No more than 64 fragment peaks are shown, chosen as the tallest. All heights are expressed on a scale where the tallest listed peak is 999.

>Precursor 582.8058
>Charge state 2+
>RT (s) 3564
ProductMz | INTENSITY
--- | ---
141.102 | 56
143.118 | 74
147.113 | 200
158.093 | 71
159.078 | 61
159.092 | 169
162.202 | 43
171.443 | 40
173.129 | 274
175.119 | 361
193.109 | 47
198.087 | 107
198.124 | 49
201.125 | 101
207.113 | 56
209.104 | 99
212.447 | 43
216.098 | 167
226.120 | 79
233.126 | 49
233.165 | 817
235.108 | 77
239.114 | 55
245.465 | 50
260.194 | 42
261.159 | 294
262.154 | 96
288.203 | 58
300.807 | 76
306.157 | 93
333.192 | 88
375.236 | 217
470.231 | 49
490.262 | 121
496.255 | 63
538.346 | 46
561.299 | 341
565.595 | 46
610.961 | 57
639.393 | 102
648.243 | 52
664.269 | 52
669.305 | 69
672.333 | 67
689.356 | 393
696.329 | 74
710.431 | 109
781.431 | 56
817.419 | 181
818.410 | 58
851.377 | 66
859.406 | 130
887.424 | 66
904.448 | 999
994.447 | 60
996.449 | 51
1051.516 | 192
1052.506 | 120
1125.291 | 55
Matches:
#1 IFSQQADLSR 99%
PTMs: none | Formula: C50H81N15O17 | Theoretical neutral mass: 1163.5935 Da | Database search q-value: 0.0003 | Neutral mass: 1163.597 Da | Order not shown by the fragments: none
Peak assignments: 158.093 [y1-NH3], 173.129 [int(LS-CO)], 175.119 [y1], 198.087 [int(SQ-H2O)], 201.125 [int(LS)], 207.113 [int(FS-CO)], 216.098 [int(SQ)], 233.165 [a2], 235.108 [int(FS)], 261.159 [b2], 262.154 [y2], 375.236 [y3], 490.262 [y4], 561.299 [y5], 672.333 [y6-NH3], 689.356 [y6], 817.419 [y7], 887.424 [y8-NH3], 904.448 [y8], 1051.516 [y9]

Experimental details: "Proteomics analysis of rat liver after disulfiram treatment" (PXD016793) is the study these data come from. Organism(s): Rattus norvegicus. Conditions of this sample: strain: Sprague-Dawley; material: liver; treatment: none (standard diet alone); dose: 0 mg/kg body weight; medium: standard diet; time: 12 weeks. The digestion used trypsin. The spectra come from Q Exactive, and fragmentation was by HCD.